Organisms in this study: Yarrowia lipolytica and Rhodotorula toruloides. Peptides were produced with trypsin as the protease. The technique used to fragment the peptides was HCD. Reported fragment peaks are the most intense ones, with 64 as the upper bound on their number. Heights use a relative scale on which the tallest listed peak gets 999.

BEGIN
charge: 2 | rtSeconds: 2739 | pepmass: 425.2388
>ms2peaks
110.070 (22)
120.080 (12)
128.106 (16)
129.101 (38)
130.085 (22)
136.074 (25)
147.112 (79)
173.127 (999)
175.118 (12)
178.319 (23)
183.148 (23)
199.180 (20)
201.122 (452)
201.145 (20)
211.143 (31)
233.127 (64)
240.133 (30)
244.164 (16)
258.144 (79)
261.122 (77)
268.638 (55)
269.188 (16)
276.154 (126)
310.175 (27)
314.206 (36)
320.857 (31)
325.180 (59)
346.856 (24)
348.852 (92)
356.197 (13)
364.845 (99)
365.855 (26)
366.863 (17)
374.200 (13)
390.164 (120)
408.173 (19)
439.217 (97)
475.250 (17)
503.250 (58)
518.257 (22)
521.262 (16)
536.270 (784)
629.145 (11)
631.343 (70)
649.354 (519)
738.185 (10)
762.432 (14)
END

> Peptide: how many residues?
7 residues.

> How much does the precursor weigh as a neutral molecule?
Mass (neutral) 848.463 Da, computed as (m/z − 1.00728) × 2.

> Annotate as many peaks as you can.
129.101 → y1-18
130.085 → y1-17
136.074 → Imm-Y
147.112 → y1
173.127 → a2
183.148 → internal LP-28
201.122 → b2
211.143 → internal LP
233.127 → internal PY-28
258.144 → y2-18
261.122 → internal PY
268.638 → y4^2
276.154 → y2
314.206 → b3
325.180 → y5^2
390.164 → internal PYE
439.217 → y3
503.250 → internal LPYE
518.257 → y4-18
536.270 → y4
631.343 → y5-18
649.354 → y5
762.432 → y6

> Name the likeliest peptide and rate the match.
SLLPYEK [near certain]